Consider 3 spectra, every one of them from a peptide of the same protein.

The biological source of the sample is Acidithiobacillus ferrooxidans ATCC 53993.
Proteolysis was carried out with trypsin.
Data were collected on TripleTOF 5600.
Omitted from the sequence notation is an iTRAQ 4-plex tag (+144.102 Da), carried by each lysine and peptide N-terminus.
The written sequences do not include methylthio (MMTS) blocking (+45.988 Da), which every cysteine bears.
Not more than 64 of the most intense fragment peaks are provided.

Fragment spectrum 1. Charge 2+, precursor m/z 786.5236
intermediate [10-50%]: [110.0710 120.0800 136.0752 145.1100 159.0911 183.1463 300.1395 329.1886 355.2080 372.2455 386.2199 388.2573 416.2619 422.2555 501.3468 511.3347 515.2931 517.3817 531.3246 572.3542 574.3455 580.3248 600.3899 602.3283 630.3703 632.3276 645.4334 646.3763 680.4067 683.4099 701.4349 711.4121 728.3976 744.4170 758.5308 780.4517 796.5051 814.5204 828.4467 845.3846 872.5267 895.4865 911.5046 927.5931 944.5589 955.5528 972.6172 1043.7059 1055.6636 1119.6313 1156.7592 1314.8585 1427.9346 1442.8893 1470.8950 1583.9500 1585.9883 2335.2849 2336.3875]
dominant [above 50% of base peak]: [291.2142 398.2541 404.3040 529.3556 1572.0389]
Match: IGTLATILQLLK
Est. probability: 99%
Fragment annotation:
291.2142 y1
404.3040 y2
517.3817 y3
645.4334 y4
758.5308 y5
1043.7059 y8
1156.7592 y9
1314.8585 y11
416.2619 b3
529.3556 b4
600.3899 b5
701.4349 b6
814.5204 b7
927.5931 b8
1055.6636 b9
398.2541 b3-H2O
511.3347 b4-H2O
683.4099 b6-H2O
796.5051 b7-H2O
1572.0389 p
145.1100 tag ion

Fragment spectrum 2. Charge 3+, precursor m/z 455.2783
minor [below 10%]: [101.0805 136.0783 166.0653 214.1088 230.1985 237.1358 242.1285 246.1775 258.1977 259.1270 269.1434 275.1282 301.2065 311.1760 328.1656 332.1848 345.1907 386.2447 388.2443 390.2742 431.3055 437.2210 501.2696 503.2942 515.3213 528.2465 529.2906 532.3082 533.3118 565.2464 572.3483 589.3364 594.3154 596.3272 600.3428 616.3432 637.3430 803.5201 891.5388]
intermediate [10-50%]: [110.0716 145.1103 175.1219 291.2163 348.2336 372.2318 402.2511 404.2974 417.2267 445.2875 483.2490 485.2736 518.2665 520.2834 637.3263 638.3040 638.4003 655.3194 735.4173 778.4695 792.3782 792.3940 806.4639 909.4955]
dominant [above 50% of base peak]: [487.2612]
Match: RTYIGALPGK
Est. probability: 99%
Fragment annotation:
291.2163 y1
348.2336 y2
445.2875 y3
532.3082 y9^2+
301.2065 b1
402.2511 b2
735.4173 b5
806.4639 b6
136.0783 immonium Y

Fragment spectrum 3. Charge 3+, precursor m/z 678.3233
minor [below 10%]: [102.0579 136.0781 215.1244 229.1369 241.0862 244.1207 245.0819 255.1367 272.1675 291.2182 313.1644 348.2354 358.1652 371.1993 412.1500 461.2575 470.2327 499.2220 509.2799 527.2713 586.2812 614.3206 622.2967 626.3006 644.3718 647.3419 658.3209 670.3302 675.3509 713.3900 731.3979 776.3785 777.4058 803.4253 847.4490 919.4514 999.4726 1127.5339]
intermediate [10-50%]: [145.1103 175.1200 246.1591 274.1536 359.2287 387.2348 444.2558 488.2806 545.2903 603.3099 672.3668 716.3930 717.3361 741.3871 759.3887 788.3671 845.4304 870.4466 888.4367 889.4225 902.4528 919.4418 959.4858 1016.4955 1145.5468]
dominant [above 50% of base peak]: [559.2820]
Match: ELGDLSEEGGGELDELAR
Est. probability: 99%
Fragment annotation:
175.1200 y1
246.1591 y2
488.2806 y4
603.3099 y5
716.3930 y6
845.4304 y7
902.4528 y8
959.4858 y9
1016.4955 y10
1145.5468 y11
274.1536 b1
387.2348 b2
444.2558 b3
559.2820 b4
672.3668 b5
759.3887 b6
888.4367 b7
586.2812 y5-NH3
1127.5339 y11-H2O
741.3871 b6-H2O
870.4466 b7-H2O
999.4726 b8-H2O
644.3718 a5
145.1103 tag ion

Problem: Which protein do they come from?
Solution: Lon protease (lon, A0A2W1KHP4).

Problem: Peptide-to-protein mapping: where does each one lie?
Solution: IGTLATILQLLK (77-88), ELGDLSEEGGGELDELAR (246-263), RTYIGALPGK (403-412).

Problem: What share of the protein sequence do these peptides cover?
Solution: Coverage 5% (40/811 residues).